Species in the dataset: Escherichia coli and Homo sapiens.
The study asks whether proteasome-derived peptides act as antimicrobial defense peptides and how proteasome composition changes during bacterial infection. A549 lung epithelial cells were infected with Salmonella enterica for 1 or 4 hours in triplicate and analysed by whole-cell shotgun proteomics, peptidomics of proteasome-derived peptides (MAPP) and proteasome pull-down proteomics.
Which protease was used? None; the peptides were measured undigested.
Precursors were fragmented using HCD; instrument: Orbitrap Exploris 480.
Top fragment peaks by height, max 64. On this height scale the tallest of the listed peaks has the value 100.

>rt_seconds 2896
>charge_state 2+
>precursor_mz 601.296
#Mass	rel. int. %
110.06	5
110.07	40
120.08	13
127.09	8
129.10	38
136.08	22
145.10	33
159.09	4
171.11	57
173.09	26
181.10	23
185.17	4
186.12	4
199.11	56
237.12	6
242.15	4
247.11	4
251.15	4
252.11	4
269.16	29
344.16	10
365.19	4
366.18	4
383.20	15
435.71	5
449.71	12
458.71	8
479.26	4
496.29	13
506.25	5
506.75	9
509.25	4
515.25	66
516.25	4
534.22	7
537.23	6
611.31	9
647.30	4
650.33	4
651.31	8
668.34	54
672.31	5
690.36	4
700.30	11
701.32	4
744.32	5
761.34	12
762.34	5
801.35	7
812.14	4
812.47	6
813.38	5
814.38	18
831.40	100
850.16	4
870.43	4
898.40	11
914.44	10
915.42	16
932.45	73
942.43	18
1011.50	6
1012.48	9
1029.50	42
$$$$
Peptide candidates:
  ATPTYGDLNHL (secure, 99%)
Modified residues: none
Calculated mass: 1200.5775 Da
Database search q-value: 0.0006
Protein: Tubulin beta-3 chain (TUBB3, Q13509)
Taxon: Homo sapiens
Measured neutral mass: 1200.577 Da
Fragment matches:
m/z 831.40: y7
m/z 932.45: y8
m/z 515.25: y9++
m/z 171.11: int TP-CO
m/z 199.11: int TP
m/z 668.34: y6
m/z 1029.50: y9
m/z 110.07: imm H
m/z 145.10: a2
m/z 269.16: y2
m/z 173.09: b2
m/z 181.10: int TP-H2O
m/z 136.08: imm Y
m/z 814.38: y7-NH3
m/z 915.42: b9-H2O
m/z 383.20: y3
m/z 496.29: y4
m/z 914.44: y8-H2O
m/z 1012.48: y9-NH3
m/z 611.31: y5
m/z 506.75: y9-NH3++
m/z 651.31: y6-NH3
m/z 534.22: int PTYGD
m/z 1011.50: y9-H2O
m/z 506.25: y9-H2O++
m/z 813.38: y7-H2O
m/z 479.26: y4-NH3
m/z 647.30: int PTYGDL
m/z 252.11: int NH
m/z 242.15: a3
m/z 365.19: y3-H2O
m/z 650.33: y6-H2O
m/z 516.25: b5-H2O
m/z 251.15: y2-H2O
m/z 366.18: y3-NH3